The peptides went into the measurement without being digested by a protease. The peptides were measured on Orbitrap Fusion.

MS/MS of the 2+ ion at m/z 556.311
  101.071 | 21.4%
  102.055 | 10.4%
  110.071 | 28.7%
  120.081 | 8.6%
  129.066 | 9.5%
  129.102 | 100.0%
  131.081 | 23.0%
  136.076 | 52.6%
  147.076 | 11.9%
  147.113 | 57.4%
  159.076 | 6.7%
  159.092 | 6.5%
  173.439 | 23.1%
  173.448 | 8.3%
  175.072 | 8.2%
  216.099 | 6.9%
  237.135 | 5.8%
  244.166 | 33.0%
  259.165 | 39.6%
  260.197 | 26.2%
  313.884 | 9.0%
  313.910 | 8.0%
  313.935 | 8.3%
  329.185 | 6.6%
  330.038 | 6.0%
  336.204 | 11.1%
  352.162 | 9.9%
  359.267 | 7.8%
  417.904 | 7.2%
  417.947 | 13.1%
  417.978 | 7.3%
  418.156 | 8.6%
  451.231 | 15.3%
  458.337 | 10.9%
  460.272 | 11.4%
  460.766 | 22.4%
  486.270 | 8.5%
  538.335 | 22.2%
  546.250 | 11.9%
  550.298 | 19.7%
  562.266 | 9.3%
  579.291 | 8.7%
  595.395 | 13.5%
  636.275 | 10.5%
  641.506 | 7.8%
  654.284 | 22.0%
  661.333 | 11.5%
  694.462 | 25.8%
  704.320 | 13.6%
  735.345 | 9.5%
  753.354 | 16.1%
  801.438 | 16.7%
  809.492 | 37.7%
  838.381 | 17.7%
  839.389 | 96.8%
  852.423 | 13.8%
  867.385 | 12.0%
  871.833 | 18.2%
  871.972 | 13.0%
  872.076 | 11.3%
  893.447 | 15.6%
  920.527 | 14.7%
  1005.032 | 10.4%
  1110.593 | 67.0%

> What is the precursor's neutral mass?
The calculation (m/z − 1.00728) × 2 returns 1110.607 Da.

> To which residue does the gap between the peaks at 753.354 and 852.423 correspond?
The gap amounts to 99.069; the matching residue is valine (V) at residue mass 99.068.

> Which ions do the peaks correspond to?
y1 +K 147.11, y2 +L 260.20, y3 +V 359.27, y4 +V 458.34, y5 +H 595.40, y6 +V 694.46, y7 +D 809.49, b2 +SS 175.07, b4 +QD 418.16, b6 +VH 654.28, b7 +V 753.35, b8 +V 852.42, y1-H2O 129.10, y8-NH3 920.53, y8-H2O++ 460.27, y8-NH3++ 460.77, b6-H2O 636.28, b7-H2O 735.35, a2 147.08, int VHV 336.20, int DVH 352.16, int DVHV 451.23, immonium Q 101.07, immonium H 110.07

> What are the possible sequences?
  SSQDVHVVLK [99%]

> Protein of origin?
NSFL1 cofactor p47 (NSFL1C, Q9UNZ2), residues 176 to 185.